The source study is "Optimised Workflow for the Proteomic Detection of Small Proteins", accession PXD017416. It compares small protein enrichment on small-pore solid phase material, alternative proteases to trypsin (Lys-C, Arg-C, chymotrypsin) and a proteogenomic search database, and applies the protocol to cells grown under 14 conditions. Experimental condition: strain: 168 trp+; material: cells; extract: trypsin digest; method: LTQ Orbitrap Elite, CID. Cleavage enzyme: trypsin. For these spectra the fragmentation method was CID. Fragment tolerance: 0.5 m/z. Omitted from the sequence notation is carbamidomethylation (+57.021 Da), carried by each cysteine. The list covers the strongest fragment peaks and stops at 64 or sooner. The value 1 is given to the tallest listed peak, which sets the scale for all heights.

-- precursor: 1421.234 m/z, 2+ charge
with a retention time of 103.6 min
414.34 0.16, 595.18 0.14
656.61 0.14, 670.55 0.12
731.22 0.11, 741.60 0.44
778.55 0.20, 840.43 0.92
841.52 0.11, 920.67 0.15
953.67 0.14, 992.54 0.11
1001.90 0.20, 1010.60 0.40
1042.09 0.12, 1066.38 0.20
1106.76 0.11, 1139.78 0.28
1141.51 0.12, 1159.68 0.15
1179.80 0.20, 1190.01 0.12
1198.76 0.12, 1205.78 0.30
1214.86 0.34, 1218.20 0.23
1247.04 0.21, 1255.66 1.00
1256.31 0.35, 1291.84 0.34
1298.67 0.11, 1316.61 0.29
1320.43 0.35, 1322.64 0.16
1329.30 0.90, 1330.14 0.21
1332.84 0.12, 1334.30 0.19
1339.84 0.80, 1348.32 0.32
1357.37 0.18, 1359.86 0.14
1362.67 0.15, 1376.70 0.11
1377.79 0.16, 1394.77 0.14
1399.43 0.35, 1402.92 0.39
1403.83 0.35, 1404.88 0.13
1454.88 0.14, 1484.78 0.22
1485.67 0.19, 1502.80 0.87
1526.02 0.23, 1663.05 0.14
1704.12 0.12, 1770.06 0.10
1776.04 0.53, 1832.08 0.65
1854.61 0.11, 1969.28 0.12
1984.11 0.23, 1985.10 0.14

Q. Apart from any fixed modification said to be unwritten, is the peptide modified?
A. Modifications to report: none.

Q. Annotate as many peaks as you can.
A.
* 414.34 = y4
* 670.55 = y6 +QQ
* 741.60 = y7 +A
* 953.67 = y9 +LV
* 1010.60 = y10 +G
* 1139.78 = y11 +E
* 1339.84 = y13 +SL
* 1454.88 = y14 +D
* 1526.02 = y15 +A
* 1663.05 = y16 +H
* 1776.04 = y17 +L
* 1198.76 = y23(2+)
* 1255.66 = y25(2+) +GG
* 1329.30 = y26(2+) +F
* 1377.79 = y27(2+) +P
* 1066.38 = b11
* 1179.80 = b12 +L
* 1316.61 = b13 +H
* 1502.80 = b15 +AD
* 1832.08 = b18 +SLE
* 1214.86 = b24(2+)
* 1291.84 = b26(2+) +PG
* 1348.32 = b27(2+) +I
* 1320.43 = y26-H2O(2+)
* 1298.67 = b13-H2O
* 1484.78 = b15-H2O
* 840.43 = b9 or y8
* 1001.90 = y19(2+) or b20(2+)
* 1984.11 = b20-H2O or y19-H2O
* 1485.67 = b15-H2O isotope

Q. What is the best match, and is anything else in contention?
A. SPFGGGVHTPELHADSLEGLVAQQPGIK
How sure: very strong

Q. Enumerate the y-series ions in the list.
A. y4, y6, y7, y9, y10, y11, y13, y14, y15, y16, y17, y23, y25, y26 and y27.